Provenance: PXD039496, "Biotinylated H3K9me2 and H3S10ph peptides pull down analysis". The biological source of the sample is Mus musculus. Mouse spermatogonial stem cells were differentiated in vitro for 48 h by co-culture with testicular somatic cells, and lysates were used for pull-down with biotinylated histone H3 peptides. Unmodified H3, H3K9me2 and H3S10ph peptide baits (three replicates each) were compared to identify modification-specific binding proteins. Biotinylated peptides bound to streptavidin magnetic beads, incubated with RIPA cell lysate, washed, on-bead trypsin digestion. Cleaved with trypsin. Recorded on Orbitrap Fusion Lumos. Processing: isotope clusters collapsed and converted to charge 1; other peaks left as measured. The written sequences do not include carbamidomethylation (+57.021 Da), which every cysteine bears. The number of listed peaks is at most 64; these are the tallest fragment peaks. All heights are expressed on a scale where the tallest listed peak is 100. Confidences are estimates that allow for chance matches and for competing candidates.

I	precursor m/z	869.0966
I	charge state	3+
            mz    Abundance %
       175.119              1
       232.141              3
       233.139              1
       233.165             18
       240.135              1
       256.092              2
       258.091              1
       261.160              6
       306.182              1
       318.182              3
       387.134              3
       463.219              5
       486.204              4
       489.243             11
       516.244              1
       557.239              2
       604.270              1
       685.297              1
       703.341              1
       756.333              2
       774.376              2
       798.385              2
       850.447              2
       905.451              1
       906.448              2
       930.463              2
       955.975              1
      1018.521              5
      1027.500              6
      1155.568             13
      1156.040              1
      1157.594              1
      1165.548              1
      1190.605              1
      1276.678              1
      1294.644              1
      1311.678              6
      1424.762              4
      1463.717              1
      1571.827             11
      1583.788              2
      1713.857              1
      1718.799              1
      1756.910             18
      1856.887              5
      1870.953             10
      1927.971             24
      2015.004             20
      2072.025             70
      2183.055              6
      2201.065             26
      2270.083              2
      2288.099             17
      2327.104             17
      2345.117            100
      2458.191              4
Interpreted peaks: 175.119 = y1; 232.141 = y2; 489.243 = y4; 604.270 = y5; 703.341 = y6; 774.376 = y7; 930.463 = y9; 1155.568 = y11; 1311.678 = y12; 1424.762 = y13; 1571.827 = y14; 850.447 = y15++; 1756.910 = y16; 1870.953 = y17; 1927.971 = y18; 2015.004 = y19; 2072.025 = y20; 2201.065 = y21; 2288.099 = y22; 2345.117 = y23; 2458.191 = y24; 261.160 = b2; 318.182 = b3; 1294.644 = y12-NH3; 955.975 = y18-NH3++; 2183.055 = y21-H2O; 2270.083 = y22-H2O; 2327.104 = y23-H2O; 516.244 = b5-H2O; 233.165 = a2
Peptide call: FLGSEGSGNGQFLRPQGVAVDQEGR (confidence 99%)
Elemental formula: C111H173N35O38
Calculated mass: 2604.2681 Da
Observed mass: 2604.268 Da
Order taken from the database: P15-Q16, G17-V18, Q22-E23